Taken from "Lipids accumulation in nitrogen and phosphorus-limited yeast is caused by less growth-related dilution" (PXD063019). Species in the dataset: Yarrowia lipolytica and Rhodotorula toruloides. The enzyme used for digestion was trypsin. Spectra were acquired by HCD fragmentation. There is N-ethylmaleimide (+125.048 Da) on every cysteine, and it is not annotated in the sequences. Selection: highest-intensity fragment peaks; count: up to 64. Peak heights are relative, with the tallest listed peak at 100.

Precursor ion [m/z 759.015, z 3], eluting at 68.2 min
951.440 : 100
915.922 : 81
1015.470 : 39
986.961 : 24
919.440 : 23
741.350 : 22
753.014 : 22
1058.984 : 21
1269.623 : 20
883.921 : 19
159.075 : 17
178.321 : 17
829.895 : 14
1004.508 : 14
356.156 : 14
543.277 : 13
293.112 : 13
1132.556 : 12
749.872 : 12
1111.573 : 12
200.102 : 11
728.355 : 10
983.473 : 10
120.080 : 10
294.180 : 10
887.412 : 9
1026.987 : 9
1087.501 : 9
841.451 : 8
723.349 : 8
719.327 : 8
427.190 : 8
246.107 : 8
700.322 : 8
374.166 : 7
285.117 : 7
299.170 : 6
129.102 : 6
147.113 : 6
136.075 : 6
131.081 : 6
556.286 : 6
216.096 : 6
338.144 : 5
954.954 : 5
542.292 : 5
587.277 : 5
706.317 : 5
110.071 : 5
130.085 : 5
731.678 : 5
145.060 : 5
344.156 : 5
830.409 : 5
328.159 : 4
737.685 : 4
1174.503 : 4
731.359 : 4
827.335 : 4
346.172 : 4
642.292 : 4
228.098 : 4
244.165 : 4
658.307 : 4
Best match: TGSGAAGDM(ox)EIHQYLGETFFK - 0.99
Elemental formula: C100H147N25O34S
Cleavages seen: 16 of 20
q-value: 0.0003
Measured neutral mass: 2274.023 Da
Fragment annotation:
951.440 : 100 y16^2
915.922 : 81 y15^2
1015.470 : 39 y18^2
986.961 : 24 y17^2
919.440 : 23 y16-CH4SO^2
741.350 : 22 ?
753.014 : 22 precursor-H2O^3
1058.984 : 21 y19^2
1269.623 : 20 y10
883.921 : 19 y15-CH4SO^2
159.075 : 17 b2
178.321 : 17 ?
829.895 : 14 y13^2
1004.508 : 14 y8
356.156 : 14 b5-H2O
543.277 : 13 ?
293.112 : 13 ?
1132.556 : 12 y9
749.872 : 12 ?
1111.573 : 12 ?
200.102 : 11 internal GAA
728.355 : 10 y6
983.473 : 10 y18-CH4SO^2
120.080 : 10 immonium F
294.180 : 10 y2
887.412 : 9 y14^2
1026.987 : 9 y19-CH4SO^2
1087.501 : 9 y20^2
841.451 : 8 y7
723.349 : 8 ?
719.327 : 8 ?
427.190 : 8 b6-H2O
246.107 : 8 b3
700.322 : 8 ?
374.166 : 7 b5
285.117 : 7 b4-H2O
299.170 : 6 ?
129.102 : 6 y1-H2O
147.113 : 6 y1
136.075 : 6 immonium Y
131.081 : 6 a2
556.286 : 6 ?
216.096 : 6 internal SGA
338.144 : 5 ?
954.954 : 5 y17-CH4SO^2
542.292 : 5 y4
587.277 : 5 ?
706.317 : 5 ?
110.071 : 5 immonium H
130.085 : 5 y1-NH3
731.678 : 5 ?
145.060 : 5 internal GS
344.156 : 5 ?
830.409 : 5 ?
328.159 : 4 ?
737.685 : 4 precursor-CH4SO^3
1174.503 : 4 ?
731.359 : 4 ?
827.335 : 4 ?
346.172 : 4 a5
642.292 : 4 ?
228.098 : 4 b3-H2O
244.165 : 4 ?
658.307 : 4 ?